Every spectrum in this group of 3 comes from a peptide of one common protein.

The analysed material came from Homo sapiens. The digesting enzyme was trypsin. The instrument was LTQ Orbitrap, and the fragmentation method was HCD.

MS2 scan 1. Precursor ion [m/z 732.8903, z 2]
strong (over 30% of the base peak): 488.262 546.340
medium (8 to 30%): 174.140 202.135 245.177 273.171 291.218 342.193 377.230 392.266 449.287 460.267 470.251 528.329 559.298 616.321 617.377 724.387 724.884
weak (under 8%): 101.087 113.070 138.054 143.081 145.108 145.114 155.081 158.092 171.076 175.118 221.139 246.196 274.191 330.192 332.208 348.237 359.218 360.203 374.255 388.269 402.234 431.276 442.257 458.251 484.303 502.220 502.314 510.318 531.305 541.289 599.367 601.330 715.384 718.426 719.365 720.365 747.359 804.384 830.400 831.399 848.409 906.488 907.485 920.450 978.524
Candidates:
* [iTRAQ4plex]-GASQAGMTAPGTK[iTRAQ4plex] [0.99]
Fragment annotation: 291.218 y1; 392.266 y2; 449.287 y3; 546.340 y4; 617.377 y5; 718.426 y6; 906.488 y8; 202.135 b1; 273.171 b2; 360.203 b3; 488.262 b4; 559.298 b5; 616.321 b6; 747.359 b7; 848.409 b8; 274.191 y1-NH3; 374.255 y2-H2O; 431.276 y3-H2O; 528.329 y4-H2O; 599.367 y5-H2O; 342.193 b3-H2O; 470.251 b4-H2O; 541.289 b5-H2O; 830.400 b8-H2O; 174.140 a1; 245.177 a2; 332.208 a3; 460.267 a4; 531.305 a5; 719.365 a7; 724.387 prec-NH3++; 155.081 internal PG; 724.884 prec-NH3++ 13C

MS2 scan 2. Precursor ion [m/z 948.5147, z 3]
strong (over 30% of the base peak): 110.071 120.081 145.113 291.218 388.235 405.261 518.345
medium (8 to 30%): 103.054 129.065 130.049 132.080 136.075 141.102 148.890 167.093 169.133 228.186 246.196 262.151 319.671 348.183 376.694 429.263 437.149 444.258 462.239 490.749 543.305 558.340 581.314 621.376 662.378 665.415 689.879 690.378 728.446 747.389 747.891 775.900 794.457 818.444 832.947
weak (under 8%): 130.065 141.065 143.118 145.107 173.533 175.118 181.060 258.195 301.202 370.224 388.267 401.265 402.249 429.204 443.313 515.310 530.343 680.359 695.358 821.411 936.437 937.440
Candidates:
* [iTRAQ4plex]-IGNNFMDGLK[iTRAQ4plex]DGIILC[Carbamidomethyl]EFINK[iTRAQ4plex] [0.99]
Fragment annotation: 291.218 y1; 405.261 y2; 518.345 y3; 665.415 y4; 794.457 y5; 258.195 b1; 429.263 b3; 543.305 b4; 690.378 b5; 821.411 b6; 936.437 b7; 689.879 b10++; 747.389 b11++; 775.900 b12++; 388.235 y2-NH3; 401.265 a3; 515.310 a4; 662.378 a5; 437.149 internal C[Carbamidomethyl]EF; 443.313 internal GLK[iTRAQ4plex]; 558.340 internal DGLK[iTRAQ4plex]; 120.081 imm F; 747.891 b11++ 13C

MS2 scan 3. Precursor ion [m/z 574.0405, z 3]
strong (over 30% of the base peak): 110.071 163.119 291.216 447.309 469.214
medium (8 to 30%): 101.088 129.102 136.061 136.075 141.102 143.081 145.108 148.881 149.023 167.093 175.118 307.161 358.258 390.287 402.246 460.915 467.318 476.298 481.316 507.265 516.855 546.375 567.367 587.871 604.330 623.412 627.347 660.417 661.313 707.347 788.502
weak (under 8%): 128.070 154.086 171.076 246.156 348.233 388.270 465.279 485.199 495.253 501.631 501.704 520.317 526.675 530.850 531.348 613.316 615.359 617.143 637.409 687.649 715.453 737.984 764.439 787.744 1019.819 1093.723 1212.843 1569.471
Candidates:
* [iTRAQ4plex]-TK[iTRAQ4plex]GNK[iTRAQ4plex]VNVGVK[iTRAQ4plex] [0.90]
Fragment annotation: 291.216 y1; 390.287 y2; 447.309 y3; 546.375 y4; 660.417 y5; 737.984 y10++; 246.156 b1; 481.316 b5++; 530.850 b6++; 587.871 b7++; 637.409 b8++; 715.453 b10++; 531.348 b6++ 13C

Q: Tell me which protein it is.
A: Calponin-1 (CNN1, P51911).

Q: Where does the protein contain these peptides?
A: IGNNFMDGLKDGIILCEFINK (46-66), TKGNKVNVGVK (133-143), GASQAGMTAPGTK (213-225).

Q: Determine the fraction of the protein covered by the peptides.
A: 15% of the sequence (45 out of 297 residues).